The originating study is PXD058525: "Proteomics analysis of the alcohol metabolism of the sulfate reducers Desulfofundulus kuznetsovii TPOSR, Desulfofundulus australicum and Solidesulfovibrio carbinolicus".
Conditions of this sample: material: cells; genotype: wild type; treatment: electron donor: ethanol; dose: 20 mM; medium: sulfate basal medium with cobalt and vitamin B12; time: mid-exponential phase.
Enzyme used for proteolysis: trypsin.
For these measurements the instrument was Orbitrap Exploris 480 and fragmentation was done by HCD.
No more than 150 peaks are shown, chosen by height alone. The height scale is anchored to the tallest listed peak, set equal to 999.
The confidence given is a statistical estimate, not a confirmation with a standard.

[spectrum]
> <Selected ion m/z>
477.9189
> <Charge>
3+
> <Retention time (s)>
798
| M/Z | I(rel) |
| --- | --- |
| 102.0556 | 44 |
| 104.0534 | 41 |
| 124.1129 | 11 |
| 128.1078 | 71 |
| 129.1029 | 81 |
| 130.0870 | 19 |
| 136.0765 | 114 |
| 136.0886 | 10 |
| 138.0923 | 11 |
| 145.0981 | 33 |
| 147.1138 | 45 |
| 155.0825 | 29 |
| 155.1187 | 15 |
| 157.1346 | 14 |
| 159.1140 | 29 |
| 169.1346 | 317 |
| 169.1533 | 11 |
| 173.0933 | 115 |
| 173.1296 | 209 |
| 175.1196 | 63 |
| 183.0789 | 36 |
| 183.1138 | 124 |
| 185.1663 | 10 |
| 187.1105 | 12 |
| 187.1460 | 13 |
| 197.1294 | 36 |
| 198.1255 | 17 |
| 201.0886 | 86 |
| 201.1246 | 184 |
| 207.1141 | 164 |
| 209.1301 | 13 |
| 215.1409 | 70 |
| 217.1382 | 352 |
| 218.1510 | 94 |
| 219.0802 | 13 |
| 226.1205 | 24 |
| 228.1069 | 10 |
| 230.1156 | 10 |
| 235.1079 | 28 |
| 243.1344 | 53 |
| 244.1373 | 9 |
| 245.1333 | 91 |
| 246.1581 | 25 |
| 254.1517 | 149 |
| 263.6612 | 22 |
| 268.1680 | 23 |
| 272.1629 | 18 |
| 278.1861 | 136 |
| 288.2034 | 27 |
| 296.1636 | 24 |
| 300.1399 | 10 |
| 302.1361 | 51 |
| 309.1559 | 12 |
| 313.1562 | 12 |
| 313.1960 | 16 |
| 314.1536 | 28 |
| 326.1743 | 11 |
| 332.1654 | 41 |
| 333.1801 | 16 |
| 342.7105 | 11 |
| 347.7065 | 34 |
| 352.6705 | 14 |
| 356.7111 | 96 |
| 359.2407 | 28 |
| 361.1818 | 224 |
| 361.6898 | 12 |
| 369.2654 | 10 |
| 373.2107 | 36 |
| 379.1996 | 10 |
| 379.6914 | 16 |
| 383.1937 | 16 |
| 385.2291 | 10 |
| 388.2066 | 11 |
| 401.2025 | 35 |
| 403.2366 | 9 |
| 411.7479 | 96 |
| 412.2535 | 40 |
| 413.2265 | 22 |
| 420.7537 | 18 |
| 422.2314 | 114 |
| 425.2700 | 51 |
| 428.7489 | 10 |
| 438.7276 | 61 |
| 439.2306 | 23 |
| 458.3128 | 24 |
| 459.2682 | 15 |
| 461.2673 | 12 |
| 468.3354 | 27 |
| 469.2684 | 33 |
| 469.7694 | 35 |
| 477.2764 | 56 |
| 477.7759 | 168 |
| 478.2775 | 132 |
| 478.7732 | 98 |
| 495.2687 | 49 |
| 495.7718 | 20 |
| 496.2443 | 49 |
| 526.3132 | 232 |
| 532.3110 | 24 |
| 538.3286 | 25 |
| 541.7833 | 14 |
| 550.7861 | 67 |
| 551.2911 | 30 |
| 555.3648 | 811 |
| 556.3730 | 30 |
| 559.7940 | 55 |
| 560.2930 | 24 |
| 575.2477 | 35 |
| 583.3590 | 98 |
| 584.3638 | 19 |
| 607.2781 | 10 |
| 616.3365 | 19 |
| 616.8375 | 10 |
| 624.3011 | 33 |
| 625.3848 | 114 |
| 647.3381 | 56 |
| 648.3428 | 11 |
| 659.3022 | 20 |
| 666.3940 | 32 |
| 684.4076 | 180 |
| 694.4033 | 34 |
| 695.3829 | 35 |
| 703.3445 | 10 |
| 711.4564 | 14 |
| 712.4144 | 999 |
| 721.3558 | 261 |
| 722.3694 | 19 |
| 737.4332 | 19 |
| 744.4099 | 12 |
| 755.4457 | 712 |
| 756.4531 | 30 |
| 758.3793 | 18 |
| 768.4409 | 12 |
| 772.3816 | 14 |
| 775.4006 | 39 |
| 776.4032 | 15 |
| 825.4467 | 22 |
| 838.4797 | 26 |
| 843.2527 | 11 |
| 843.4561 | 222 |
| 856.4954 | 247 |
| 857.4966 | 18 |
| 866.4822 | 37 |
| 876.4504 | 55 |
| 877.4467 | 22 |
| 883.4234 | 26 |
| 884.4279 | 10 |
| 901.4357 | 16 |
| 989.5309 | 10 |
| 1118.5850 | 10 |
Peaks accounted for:
102.0556,a(1)
129.1029,y(1)-H2O
130.0870,y(1)-NH3
147.1138,y(1)
173.0933,a(2)
183.0789,b(2)-H2O
201.0886,b(2)
201.1246,y(2)-NH3
218.1510,y(2)
296.1636,b(3)-H2O
333.1801,y(3)
379.1996,y(7)-H2O++
379.6914,y(7)-NH3++
388.2066,y(7)++
438.7276,y(8)++
439.2306,y(8)++ isotope
461.2673,y(4)
495.2687,y(9)++
495.7718,y(9)++ isotope
532.3110,y(5)
541.7833,b(10)-NH3++
550.7861,y(10)-H2O++
551.2911,y(10)-H2O++ isotope
559.7940,y(10)++
560.2930,y(10)++ isotope
616.3365,y(11)++
616.8375,y(11)++ isotope
647.3381,y(6)
648.3428,y(6) isotope
758.3793,y(7)-NH3
775.4006,y(7)
776.4032,y(7) isotope
876.4504,y(8)
877.4467,y(8) isotope
883.4234,b(8)-NH3
884.4279,b(8)-NH3 isotope
989.5309,y(9)
1118.5850,y(10)
Proposed sequence: EAIELTQDAKDAK
How sure: 0.90
Elemental formula: C60H102N16O24
Calculated monoisotopic mass: 1430.7253 Da
Bond coverage: 11 of 12
Likely interfering peptide: VTAEPVIAR, charge 2, m/z 478.28; its peaks: y(1) 175.1196, y(2) 246.1581, b(3) 272.1629, y(3) 359.2407, y(4) 458.3128, y(5) 555.3648, y(6) 684.4076, y(7) 755.4457, y(8) 856.4954